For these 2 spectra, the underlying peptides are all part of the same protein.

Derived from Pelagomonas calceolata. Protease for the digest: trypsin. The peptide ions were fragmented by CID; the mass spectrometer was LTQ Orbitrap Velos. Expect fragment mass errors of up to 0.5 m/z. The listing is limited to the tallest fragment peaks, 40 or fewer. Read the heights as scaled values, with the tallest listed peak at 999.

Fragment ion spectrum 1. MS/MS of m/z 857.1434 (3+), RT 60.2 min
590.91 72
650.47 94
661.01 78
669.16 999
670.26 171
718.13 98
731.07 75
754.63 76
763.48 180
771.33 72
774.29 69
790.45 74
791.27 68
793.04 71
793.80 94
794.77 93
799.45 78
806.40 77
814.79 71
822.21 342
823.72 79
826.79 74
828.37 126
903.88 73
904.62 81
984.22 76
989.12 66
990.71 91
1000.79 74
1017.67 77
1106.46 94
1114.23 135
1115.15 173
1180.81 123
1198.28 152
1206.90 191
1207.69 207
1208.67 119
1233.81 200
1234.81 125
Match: (tmt)-IYSGILNAGDGVYNSVK(tmt)GQR
Match confidence: 99%
Could also be: -
Fragment annotation:
590.91 72 y8++
650.47 94 b4+
661.01 78 ?
669.16 999 y10++
670.26 171 ?
718.13 98 ?
731.07 75 ?
754.63 76 ?
763.48 180 b5+
771.33 72 ?
774.29 69 ?
790.45 74 y13++
791.27 68 ?
793.04 71 ?
793.80 94 ?
794.77 93 ?
799.45 78 ?
806.40 77 ?
814.79 71 ?
822.21 342 ?
823.72 79 ?
826.79 74 ?
828.37 126 ?
903.88 73 ?
904.62 81 ?
984.22 76 ?
989.12 66 y17++
990.71 91 b7+
1000.79 74 ?
1017.67 77 y7+
1106.46 94 ?
1114.23 135 y19++
1115.15 173 ?
1180.81 123 y8+
1198.28 152 b19++
1206.90 191 ?
1207.69 207 ?
1208.67 119 ?
1233.81 200 b10+
1234.81 125 b10+ isotope

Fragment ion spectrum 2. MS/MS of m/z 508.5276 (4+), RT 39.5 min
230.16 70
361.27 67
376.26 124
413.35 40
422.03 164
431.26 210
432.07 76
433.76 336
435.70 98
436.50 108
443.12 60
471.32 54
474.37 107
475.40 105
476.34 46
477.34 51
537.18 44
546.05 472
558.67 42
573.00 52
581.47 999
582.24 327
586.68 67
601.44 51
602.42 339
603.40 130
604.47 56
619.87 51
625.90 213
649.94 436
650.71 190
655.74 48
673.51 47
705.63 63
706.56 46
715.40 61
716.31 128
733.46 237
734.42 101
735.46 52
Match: (tmt)-MLQMHANDRTEVK(tmt)
Match confidence: 99%
Could also be: -
Fragment annotation:
230.16 70 ?
361.27 67 b1+
376.26 124 y1+
413.35 40 ?
422.03 164 ?
431.26 210 y5++
432.07 76 ?
433.76 336 y9+++
435.70 98 b5++
436.50 108 ?
443.12 60 ?
471.32 54 ?
474.37 107 b2+
475.40 105 y2+
476.34 46 ?
477.34 51 ?
537.18 44 ?
546.05 472 y7++
558.67 42 ?
573.00 52 ?
581.47 999 y8++
582.24 327 ?
586.68 67 ?
601.44 51 ?
602.42 339 b3+
603.40 130 b3+ isotope
604.47 56 ?
619.87 51 ?
625.90 213 ?
649.94 436 y9++
650.71 190 ?
655.74 48 ?
673.51 47 ?
705.63 63 ?
706.56 46 ?
715.40 61 ?
716.31 128 ?
733.46 237 b4+
734.42 101 b4+ isotope
735.46 52 ?

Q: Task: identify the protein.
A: Elongation factor G, mitochondrial (PCAL00307_LOCUS8119, A0A7S4E6M3).

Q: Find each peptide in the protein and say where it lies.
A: IYSGILNAGDGVYNSVKGQR (381-400), MLQMHANDRTEVK (406-418).

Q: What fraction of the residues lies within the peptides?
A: The coverage comes to 33 of 749 residues, or 4%.